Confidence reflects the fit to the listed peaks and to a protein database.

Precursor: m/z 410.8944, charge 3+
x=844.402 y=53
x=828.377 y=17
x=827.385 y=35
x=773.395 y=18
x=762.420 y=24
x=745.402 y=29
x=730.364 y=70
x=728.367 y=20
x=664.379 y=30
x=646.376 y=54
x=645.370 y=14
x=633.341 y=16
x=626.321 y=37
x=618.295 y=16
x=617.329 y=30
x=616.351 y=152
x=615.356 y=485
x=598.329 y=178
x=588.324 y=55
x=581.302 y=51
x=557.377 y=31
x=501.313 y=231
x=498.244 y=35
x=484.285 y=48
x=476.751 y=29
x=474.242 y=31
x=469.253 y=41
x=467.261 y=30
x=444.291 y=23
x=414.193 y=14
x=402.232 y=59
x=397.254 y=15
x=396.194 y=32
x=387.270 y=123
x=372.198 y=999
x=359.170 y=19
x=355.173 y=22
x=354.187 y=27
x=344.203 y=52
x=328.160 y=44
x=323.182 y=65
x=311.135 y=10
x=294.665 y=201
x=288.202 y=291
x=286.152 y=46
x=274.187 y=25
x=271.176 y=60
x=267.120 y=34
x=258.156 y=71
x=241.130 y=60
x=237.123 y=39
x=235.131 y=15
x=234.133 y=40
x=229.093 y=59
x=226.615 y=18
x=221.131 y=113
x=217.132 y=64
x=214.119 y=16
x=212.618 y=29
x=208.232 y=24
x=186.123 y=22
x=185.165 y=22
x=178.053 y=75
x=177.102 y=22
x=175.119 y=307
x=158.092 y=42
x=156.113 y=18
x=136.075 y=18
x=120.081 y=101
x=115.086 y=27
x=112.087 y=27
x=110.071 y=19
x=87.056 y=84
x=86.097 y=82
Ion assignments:
| m/z | ion |
|---|---|
| 175.119 | y(1) +R |
| 288.202 | y(2) +I |
| 387.270 | y(3) +V |
| 501.313 | y(4) +N |
| 615.356 | y(5) +N |
| 762.420 | y(6) +F |
| 258.156 | b(2) +TR |
| 372.198 | b(3) +N |
| 469.253 | b(4) +P |
| 235.131 | b(4)²⁺ |
| 730.364 | b(6) +FN |
| 844.402 | b(7) +N |
| 158.092 | y(1)-NH3 |
| 271.176 | y(2)-NH3 |
| 484.285 | y(4)-NH3 |
| 598.329 | y(5)-NH3 |
| 745.402 | y(6)-NH3 |
| 241.130 | b(2)-NH3 |
| 354.187 | b(3)-H2O |
| 355.173 | b(3)-NH3 |
| 226.615 | b(4)-NH3²⁺ |
| 827.385 | b(7)-NH3 |
| 414.193 | b(7)-NH3²⁺ |
| 344.203 | a(3) |
| 186.123 | int(NV-CO) |
| 214.119 | int(NV) |
| 229.093 | int(NN) |
| 328.160 | int(NNV) |
| 359.170 | int(NPF) |
| 86.097 | immonium L/I |
| 87.056 | immonium N |
| 112.087 | immonium R-NH3 |
| 120.081 | immonium F |
Proposed sequence: TRNPFNNVIR
Confidence: 99%
Modifications: none; Calculated mass: 1229.6629 Da; Error: -1.2 ppm; Matched intensity: 69%; Cleavages seen: 8 of 9; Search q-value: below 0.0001; Source protein: Chaperone protein DnaK (dnaK, A0A9R0P7W7); Stretches of unproven order: T1-R2

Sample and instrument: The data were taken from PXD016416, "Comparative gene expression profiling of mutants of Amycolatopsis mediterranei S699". The sample was prepared from Amycolatopsis mediterranei S699. Sample conditions: material: cells. The proteins underwent trypsin digestion. These spectra were measured on Q Exactive.